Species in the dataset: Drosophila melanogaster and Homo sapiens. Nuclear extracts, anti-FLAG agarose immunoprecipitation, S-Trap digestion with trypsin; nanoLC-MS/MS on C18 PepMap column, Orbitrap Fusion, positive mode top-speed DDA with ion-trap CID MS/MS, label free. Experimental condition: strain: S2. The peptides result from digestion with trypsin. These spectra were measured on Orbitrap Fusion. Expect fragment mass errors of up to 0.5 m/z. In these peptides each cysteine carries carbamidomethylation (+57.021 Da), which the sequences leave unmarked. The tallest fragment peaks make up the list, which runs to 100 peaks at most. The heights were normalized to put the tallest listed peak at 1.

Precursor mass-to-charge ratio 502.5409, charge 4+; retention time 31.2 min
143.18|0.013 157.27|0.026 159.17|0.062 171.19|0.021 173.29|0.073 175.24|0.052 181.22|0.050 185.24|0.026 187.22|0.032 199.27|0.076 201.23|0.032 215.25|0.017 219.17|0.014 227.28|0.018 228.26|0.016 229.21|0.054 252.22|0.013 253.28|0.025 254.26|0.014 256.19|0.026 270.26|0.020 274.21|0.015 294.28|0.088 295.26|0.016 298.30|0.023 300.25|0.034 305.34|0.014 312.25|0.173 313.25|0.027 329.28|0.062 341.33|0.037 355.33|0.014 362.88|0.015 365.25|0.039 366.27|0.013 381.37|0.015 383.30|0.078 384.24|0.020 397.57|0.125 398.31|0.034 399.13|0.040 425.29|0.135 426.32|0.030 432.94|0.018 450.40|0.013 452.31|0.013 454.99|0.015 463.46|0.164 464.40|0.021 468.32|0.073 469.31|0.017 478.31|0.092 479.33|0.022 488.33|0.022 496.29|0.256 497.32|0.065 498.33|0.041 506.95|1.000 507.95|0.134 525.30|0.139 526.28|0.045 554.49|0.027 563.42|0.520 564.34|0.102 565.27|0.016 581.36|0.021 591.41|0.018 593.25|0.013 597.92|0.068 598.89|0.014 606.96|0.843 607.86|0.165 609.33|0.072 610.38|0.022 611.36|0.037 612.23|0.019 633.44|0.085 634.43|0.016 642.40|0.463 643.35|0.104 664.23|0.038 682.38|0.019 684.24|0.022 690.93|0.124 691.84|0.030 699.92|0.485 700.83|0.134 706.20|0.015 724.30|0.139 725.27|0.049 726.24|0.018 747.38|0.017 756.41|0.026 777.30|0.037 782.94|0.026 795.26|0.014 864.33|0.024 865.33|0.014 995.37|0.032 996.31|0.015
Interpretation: PTLIALDASLSMLRPVPGR
Certainty: 99%
Intensity explained: 65%; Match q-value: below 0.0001; Order taken from the database: P1-L3, M12-R14, P15-V16, P17-G18
Ion assignments: y1 (175.24), y3 (329.28), y5 (525.30), y8++ (463.46), y9++ (506.95), y10++ (563.42), y11++ (606.96), y12++ (642.40), y13++ (699.92), y14++ (756.41), b3 (312.25), b4 (425.29), b5 (496.29), b6 (609.33), b7 (724.30), y12-H2O++ (633.44), y13-H2O++ (690.93), b5-H2O (478.31), a2 (171.19), b4 isotope (426.32), b5-H2O isotope (479.33), b5 isotope (497.32), y5 isotope (526.28), b6 isotope (610.38), b7 isotope (725.27)